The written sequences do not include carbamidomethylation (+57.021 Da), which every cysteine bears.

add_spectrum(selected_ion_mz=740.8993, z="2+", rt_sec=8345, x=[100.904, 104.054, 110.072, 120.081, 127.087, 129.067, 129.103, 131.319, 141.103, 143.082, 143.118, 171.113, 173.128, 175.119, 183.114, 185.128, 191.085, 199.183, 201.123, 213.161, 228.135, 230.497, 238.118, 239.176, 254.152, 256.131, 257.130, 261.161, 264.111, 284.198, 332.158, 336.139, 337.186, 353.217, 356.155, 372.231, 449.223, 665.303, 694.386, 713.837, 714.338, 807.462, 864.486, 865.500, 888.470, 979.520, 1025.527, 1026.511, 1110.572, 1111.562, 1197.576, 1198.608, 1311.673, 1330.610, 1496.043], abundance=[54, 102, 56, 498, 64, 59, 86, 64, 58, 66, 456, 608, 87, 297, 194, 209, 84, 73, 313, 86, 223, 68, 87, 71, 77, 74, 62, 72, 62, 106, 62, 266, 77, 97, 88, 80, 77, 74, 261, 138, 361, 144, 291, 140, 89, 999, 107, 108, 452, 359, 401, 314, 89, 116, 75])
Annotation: y1+ +R 175.119, y6+ 694.386, y7+ +L 807.462, y8+ +G 864.486, y9+ +N[+0.9840] 979.520, y10+ +M 1110.572, y11+ +S 1197.576, b2+ +AV 171.113, b3+ +L 284.198, b4-H2O+ 353.217, a2+ 143.118, LS-CO internal 173.128, LS-H2O internal 183.114, LS internal 201.123, VL internal 213.161, imm. M 104.054
Plausible peptides:
- AVLSMN[+0.9840]GLSYGVIR | 99%
Monoisotopic mass: 1479.7756 Da | Observed mass: 1479.784 Da | Stretches of unproven order: A1-V2, S9-I13

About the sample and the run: Sample from Homo sapiens. Conditions of this sample: material: FFPE prostate tissue; extract: whole cell protein extract; method: super-SILAC spike-in, SAX fractionation, Q Exactive. Peptides were produced with trypsin as the protease. These are HCD spectra.